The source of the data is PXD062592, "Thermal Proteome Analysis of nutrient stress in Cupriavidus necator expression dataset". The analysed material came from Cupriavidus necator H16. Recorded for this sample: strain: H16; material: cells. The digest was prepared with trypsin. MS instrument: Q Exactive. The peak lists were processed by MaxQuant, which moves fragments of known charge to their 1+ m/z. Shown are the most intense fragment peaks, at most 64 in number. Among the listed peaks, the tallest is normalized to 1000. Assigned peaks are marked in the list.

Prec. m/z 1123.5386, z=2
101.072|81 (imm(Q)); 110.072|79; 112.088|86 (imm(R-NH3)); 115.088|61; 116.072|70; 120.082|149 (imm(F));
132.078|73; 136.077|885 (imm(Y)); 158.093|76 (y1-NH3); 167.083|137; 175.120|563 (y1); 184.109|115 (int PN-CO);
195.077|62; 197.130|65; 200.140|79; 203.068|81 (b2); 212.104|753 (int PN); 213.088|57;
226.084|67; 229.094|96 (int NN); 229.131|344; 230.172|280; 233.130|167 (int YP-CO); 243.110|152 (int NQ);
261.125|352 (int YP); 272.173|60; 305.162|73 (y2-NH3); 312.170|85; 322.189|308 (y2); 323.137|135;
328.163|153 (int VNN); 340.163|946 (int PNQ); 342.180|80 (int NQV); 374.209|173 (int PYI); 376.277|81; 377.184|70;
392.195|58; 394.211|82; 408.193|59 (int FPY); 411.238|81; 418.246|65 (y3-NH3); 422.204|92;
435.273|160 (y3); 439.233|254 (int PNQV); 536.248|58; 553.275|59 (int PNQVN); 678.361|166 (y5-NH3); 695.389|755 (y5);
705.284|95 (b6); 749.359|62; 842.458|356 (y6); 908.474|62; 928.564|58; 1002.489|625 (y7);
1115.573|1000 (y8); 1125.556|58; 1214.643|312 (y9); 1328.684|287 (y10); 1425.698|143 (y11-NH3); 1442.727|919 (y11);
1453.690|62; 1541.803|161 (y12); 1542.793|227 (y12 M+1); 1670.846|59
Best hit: SDYPNQVNNVLC[Carbamidomethyl]FPYIFR
Reliability: confident
Modified residues: carbamidomethylation on C12 | Formula: C103H148N26O29S | Intensity explained: 81% | Cleavages seen: 12 of 17 | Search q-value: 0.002 | Protein's organism: Cupriavidus necator | Measured neutral mass: 2245.063 Da | Order not shown by the fragments: S1-D2, Y3-Q6, P14-Y15